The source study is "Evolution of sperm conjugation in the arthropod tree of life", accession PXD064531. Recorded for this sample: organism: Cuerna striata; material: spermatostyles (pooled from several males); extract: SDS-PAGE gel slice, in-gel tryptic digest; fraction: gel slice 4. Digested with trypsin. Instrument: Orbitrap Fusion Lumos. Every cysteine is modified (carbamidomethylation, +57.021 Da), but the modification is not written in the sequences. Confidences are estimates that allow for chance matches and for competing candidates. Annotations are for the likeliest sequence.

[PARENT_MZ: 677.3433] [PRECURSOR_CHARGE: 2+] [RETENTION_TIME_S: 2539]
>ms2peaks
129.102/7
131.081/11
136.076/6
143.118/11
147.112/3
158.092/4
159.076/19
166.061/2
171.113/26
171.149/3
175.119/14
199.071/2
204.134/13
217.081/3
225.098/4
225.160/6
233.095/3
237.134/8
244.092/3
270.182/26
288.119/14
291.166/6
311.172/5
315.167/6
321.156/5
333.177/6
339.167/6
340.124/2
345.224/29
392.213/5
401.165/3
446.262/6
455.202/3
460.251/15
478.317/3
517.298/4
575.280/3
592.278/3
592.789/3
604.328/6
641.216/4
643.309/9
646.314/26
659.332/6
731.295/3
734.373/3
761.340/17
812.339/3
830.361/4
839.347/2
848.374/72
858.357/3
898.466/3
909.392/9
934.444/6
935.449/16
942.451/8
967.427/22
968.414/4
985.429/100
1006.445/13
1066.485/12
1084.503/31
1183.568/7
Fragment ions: y1 +R = 175.119 | y3 +LG = 345.224 | y4 +D = 460.251 | y5 +D = 575.280 | y6 +A = 646.314 | y7 +D = 761.340 | y8 +S = 848.374 | y9 +H = 985.429 | y10 +V = 1084.503 | y11 +V = 1183.568 | b2 +AV = 171.113 | b3 +V = 270.182 | y1-NH3 = 158.092 | y8-H2O = 830.361 | y9-H2O = 967.427 | y9-NH3 = 968.414 | y10-H2O = 1066.485 | a2 = 143.118 | int. HS = 225.098 | int. VH = 237.134 | int. HSD = 340.124 | int. DDLG = 401.165
Sequence: AVVVHSDADDLGR, probability 0.99
Chemical formula: C56H92N18O21; Mass error: +2.7 ppm; Explained intensity: 64%; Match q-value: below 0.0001; Neutral mass: 1352.672 Da